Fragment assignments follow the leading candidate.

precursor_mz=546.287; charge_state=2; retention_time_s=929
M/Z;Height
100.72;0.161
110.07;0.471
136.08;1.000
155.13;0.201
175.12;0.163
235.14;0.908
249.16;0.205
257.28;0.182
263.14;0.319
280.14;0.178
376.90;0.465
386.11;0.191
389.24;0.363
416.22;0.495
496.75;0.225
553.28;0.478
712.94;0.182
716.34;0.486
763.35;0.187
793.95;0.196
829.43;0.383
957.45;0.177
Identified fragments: 155.13 = y1 +K(+8); 416.22 = y4 +SSS; 553.28 = y5 +H; 716.34 = y6 +Y; 829.43 = y7 +I; 496.75 = y8^2+ +Y; 263.14 = b2 +VY; 235.14 = a2; 110.07 = imm. H; 136.08 = imm. Y
Possible peptides:
#1 VYIYHSSSK(+8): very strong, 99%
Formula: C44[13C]6H74N10[15N]2O15
Matched intensity: 65%
Bonds covered: 6 of 8
Observed mass: 1090.559 Da

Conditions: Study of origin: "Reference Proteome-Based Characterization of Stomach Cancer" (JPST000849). The material is from Homo sapiens. Recorded for this sample: strain: SNU-16; material: cells; health: stomach cancer; fraction: fraction 6. Protein cleavage by trypsin. Instrument = Q Exactive; fragmentation = HCD.